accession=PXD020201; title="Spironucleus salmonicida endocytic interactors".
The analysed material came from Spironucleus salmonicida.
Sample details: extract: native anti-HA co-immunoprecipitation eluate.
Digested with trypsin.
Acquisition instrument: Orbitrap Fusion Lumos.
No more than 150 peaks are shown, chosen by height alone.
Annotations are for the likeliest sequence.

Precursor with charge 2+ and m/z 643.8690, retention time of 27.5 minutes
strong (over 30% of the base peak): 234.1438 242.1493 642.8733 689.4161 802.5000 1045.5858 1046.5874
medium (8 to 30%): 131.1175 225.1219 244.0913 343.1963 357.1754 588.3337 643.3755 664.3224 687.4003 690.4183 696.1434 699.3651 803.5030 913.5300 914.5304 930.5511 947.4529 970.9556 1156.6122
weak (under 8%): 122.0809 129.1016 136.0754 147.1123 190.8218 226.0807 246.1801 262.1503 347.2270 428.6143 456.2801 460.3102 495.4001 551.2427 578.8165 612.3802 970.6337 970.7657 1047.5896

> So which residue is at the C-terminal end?
K, that is, lysine.

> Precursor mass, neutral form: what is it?
1285.723 Da; that is (m/z − 1.00728) times 2.

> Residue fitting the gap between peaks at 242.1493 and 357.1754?
The interval measures 115.0261 and matches aspartate (D), residue mass 115.0269.

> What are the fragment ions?
1045.59 [y9], 1046.59 [y9 iso1], 242.15 [b2], 689.42 [y6], 234.14 [y2], 802.50 [y7], 244.09 [int QD], 930.55 [y8], 1156.61 [y10-NH3], 699.37 [b6], 690.42 [y6 iso1], 357.18 [b3], 343.20 [int QLT], 913.53 [y8-NH3], 225.12 [b2-NH3], 803.50 [y7 iso1], 578.82 [y10-NH3 2+], 1047.59 [y9 iso2], 460.31 [y4], 347.23 [y3], 456.28 [int LTQL], 147.11 [y1], 129.10 [y1-H2O]

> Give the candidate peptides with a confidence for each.
1) LQDQLTQLISK - secure, 99%

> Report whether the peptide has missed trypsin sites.
Zero.